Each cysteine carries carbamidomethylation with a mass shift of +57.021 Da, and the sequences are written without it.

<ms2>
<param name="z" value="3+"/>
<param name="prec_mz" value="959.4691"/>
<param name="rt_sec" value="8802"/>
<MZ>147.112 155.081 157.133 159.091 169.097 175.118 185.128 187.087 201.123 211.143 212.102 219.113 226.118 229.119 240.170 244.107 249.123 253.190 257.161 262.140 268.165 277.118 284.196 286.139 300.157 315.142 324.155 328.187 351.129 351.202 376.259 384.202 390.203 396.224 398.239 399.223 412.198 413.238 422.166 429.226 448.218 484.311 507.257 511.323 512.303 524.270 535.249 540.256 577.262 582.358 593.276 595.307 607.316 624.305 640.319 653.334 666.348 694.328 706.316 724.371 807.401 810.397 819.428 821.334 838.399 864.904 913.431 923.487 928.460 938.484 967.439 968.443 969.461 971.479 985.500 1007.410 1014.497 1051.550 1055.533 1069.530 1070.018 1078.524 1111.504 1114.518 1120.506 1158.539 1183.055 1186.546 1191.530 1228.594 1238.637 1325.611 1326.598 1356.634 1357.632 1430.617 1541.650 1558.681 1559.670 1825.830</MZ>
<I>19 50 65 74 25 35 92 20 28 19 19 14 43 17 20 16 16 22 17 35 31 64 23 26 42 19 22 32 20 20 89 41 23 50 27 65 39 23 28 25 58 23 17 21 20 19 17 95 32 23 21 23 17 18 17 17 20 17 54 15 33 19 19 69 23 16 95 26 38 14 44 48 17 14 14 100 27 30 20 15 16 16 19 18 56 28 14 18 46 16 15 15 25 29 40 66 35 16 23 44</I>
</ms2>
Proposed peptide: ALVDLPAGWQPGIQE(-18.01)GAALWDEEWDK
Reliability: fairly high
Other candidates: none close
PTMs: dehydration on E15
Molecular formula: C133H190N32O40
Bond coverage: 18 of 25
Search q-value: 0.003
Observed mass: 2875.385 Da
Order taken from the database: A1-L2, P6-W9, G12-I13, E15-A17
Peak labels: y7 = 1007.410, PAGWQ internal = 540.256, y16++ = 913.431, b2 = 185.128, imm(W) = 159.091, y6 = 821.334, y12 = 1430.617, b4 = 399.223, a2 = 157.133, y3 = 448.218, y8 = 1120.506, y5 = 706.316, QPGI internal = 396.224, y17-H2O++ = 968.443, y9 = 1191.530, y16 = 1825.830, PAG internal = 226.118, WQP internal = 412.198, y13-NH3 = 1541.650, y2 = 262.140, LVD internal = 328.187, y4 = 577.262, PGI internal = 268.165, b10 = 1051.550, b9 = 923.487, a5 = 484.311, b3 = 284.196, b5 = 512.303, AGW internal = 315.142, y1 = 147.112, PGIQE(-18.01) internal = 507.257, y15++ = 864.904, y13 = 1558.681, y21++ = 1183.055

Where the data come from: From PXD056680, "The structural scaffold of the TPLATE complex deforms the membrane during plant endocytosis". The sample material stems from Arabidopsis thaliana. Enzyme: trypsin.